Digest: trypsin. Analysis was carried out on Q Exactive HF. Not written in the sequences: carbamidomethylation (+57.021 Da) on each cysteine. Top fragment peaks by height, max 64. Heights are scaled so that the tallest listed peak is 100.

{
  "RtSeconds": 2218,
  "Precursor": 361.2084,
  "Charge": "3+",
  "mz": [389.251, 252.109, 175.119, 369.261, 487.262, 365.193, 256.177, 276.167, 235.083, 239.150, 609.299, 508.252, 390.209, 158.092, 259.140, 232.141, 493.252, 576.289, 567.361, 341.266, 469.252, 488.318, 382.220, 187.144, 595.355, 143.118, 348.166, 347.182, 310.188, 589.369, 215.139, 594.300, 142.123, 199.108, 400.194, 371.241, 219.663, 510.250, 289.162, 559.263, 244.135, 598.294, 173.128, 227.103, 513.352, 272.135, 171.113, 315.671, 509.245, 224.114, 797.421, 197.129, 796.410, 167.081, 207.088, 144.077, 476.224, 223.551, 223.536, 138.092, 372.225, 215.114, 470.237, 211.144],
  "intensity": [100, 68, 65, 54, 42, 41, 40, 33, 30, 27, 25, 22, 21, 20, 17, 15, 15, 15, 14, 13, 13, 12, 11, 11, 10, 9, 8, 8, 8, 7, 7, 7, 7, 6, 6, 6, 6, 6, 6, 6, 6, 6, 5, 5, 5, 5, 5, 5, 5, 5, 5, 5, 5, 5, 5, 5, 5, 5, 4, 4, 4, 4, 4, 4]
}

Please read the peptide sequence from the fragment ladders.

The precursor's neutral mass is 1080.603 Da, given m/z 361.2084 and charge 3+.

y series, C-terminal residue first, counted from water plus a proton (19.018):
y1 175.119: +156.101 = R
y2 276.167: +101.048 = T
y3 389.251: +113.084 = L/I
y4 488.318: +99.067 = V
y5 589.369: +101.051 = T
End of the y ladder to MH+: 492.24 = a gap (residues unknown)

b series, N-terminal end first, starting from the mass of a proton (1.007):
b2 252.109: +251.102 = maybe H + N; order not shown
b3 365.193: +113.084 = L/I
b4 493.252: +128.059 = Q
b5 594.300: +101.048 = T

Sequence with mass gaps: (251.102 Da)LQTVLTR. L is written for L/I.

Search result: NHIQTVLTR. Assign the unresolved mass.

The gap of 251.102 is NH, calculated 251.102.
Total: 1080.604 Da calculated, 1080.603 Da from the precursor.

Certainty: 99%
Fragment assignments:
y3	389.251
b2	252.109
y1	175.119
b3	365.193
y2	276.167
b2-17	235.083
y1-17	158.092
y2-17	259.140
b4	493.252
b5-18	576.289
y4	488.318
int. LT-28	187.144
b3-17	348.166
y5	589.369
int. LT	215.139
b5	594.300
y3-18	371.241
a2	224.114
int. LT-18	197.129
b4-17	476.224
y3-17	372.225